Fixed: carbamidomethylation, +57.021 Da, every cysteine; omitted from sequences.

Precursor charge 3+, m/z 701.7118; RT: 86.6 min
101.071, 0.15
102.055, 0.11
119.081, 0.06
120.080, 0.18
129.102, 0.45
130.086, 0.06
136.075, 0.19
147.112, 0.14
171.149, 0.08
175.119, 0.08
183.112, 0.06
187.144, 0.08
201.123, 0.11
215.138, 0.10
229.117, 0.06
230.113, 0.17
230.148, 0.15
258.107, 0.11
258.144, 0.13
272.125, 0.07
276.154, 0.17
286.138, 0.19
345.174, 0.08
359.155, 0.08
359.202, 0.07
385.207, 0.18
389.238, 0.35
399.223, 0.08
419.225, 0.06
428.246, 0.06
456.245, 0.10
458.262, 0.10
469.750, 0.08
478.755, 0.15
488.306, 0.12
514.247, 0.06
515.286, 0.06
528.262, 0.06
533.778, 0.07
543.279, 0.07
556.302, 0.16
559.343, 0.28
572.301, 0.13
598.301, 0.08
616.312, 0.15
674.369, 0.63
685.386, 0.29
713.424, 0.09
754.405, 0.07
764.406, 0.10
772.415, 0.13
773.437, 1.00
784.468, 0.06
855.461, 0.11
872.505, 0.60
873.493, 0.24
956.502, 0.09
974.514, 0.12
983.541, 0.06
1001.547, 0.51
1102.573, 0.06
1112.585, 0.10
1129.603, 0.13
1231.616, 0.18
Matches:
- TKDLGGLSTTQEVVDAVLEK	99%
Calculated monoisotopic mass: 2102.1107 Da
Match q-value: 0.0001
Taxon: Marchantia polymorpha
Observed mass: 2102.114 Da
Fragment assignments:
imm Q	101.071
imm E	102.055
y1-H2O	129.102
y1-NH3	130.086
y1	147.112
LS-H2O internal	183.112
LS internal	201.123
DL internal	229.117
TQ internal	230.113
b2	230.148
QE internal	258.107
b5^2+	258.144
y2	276.154
DLG internal	286.138
b3	345.174
TQE internal	359.155
VVDA internal	385.207
y3	389.238
DAVL internal	399.223
y8-NH3^2+	428.246
QEVV internal	456.245
b4	458.262
b10-H2O^2+	478.755
y4	488.306
b5	515.286
b11-NH3^2+	543.279
y10-H2O^2+	556.302
y5	559.343
b6	572.301
b12^2+	616.312
y6	674.369
b7	685.386
b8-H2O	754.405
b8	772.415
y7	773.437
b9-H2O	855.461
y8	872.505
b10-H2O	956.502
b10	974.514
y9-H2O	983.541
y9	1001.547
b11	1102.573
y10-NH3	1112.585
y10	1129.603
b12	1231.616

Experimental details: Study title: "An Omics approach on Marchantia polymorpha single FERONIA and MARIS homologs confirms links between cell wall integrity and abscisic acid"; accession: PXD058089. The sample originates from Marchantia polymorpha. Experimental condition: run type: fraction series; material: thallus with rhizoids; pooled conditions: Tak-1, Tak-2, Mpfer-1, Mpmri-1; extract: strong cation exchange fractionation; fraction: SCX fraction 7. Proteins were digested with trypsin. For these measurements the instrument was Q Exactive Plus and fragmentation was done by HCD.